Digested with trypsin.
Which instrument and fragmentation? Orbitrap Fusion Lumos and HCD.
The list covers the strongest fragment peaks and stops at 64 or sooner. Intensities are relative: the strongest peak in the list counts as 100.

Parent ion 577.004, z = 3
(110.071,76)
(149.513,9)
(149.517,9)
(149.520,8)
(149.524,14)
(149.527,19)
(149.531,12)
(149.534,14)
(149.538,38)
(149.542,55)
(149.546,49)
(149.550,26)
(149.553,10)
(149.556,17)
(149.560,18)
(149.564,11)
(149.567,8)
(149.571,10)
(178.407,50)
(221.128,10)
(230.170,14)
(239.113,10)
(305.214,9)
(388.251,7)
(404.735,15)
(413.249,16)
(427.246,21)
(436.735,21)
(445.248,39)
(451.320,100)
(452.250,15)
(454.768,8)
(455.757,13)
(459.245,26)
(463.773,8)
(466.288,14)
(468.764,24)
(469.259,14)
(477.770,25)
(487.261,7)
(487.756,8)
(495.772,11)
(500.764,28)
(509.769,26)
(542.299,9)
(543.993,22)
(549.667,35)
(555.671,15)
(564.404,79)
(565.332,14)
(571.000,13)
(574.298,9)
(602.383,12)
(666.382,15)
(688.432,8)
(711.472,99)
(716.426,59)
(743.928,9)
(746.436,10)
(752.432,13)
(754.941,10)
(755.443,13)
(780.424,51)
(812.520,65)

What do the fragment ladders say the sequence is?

Neutral precursor mass: 1727.990 Da, from m/z 577.004 at charge 3+.

y ladder as read from the C-terminus, with water plus a proton (19.018) as the base:
y1 451.320: +432.302 = K(+304.21)
y2 564.404: +113.084 = L/I
y3 711.472: +147.068 = F
y4 812.520: +101.048 = T
Beyond the last y ion, up to the whole peptide (MH+): 916.48 = a gap, not read here

Beginning at a proton (1.007), read the b ions from the N-terminus:
b1 452.250: +451.243 = M(+15.99) with the terminal +304.21
b2 565.332: +113.082 = L/I
b3 666.382: +101.050 = T
b4 780.424: +114.042 = N

Between the cleavages of b 780.424 and y 812.520, by the precursor mass: 137.06 = H

Spectrum assigned to [TMTpro]-M[Oxidation]LTNHTFIK[TMTpro] (calc. 1727.989 Da). The ladders do not distinguish L from I.

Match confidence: 0.99
Labelled peaks: y1 (451.320) | y2 (564.404) | y3 (711.472) | y4 (812.520) | b1 (452.250) | b2 (565.332) | b3 (666.382) | b4 (780.424) | b5++ (459.245) | b6++ (509.769) | y5-H2O++ (466.288) | b3-CH4SO (602.383) | b4-CH4SO (716.426) | b6-H2O++ (500.764) | b7-H2O++ (574.298) | a4 (752.432) | p-CH4SO+++ (555.671) | p-H2O+++ (571.000) | HT internal (239.113) | immonium H (110.071) | cleaved tag (305.214)